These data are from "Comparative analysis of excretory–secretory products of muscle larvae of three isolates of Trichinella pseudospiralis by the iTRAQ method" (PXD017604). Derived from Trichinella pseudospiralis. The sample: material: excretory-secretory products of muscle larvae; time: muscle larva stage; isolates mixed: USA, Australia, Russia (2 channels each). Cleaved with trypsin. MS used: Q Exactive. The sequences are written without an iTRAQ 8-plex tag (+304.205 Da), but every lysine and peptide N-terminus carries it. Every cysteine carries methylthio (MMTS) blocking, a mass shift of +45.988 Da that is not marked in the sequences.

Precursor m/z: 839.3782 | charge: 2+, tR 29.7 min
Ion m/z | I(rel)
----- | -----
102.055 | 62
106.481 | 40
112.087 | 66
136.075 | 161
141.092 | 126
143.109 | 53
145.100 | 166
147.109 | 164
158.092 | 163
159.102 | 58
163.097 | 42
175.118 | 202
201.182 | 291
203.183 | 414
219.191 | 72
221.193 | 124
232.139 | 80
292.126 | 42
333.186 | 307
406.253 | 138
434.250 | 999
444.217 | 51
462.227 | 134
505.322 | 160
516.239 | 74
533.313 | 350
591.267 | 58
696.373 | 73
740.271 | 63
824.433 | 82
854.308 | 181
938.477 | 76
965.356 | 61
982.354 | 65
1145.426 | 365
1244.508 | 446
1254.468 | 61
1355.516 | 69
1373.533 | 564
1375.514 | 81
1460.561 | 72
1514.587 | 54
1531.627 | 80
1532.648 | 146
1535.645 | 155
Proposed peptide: EVYQNCEETGR
Estimated confidence: very high
Chemical formula: C61[13C]7H108N19[15N]O25S2
Precursor mass error: -1.3 ppm
Explained intensity: 60%
Backbone bonds with an ion: 10 of 10
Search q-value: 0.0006
Source protein: Uncharacterized protein (T4D_3110, A0A0V1FSQ8)
Stretches of unproven order: none
Fragment annotation: 102.055 imm(E); 112.087 imm(R-NH3); 136.075 imm(Y); 158.092 y1-NH3; 175.118 y1; 232.139 y2; 292.126 int YQ; 333.186 y3; 406.253 a1; 434.250 b1; 444.217 y4-H2O; 462.227 y4; 505.322 a2; 533.313 b2; 591.267 y5; 696.373 b3; 740.271 y6; 824.433 b4; 854.308 y7; 938.477 b5; 965.356 y8-NH3; 982.354 y8; 1145.426 y9; 1244.508 y10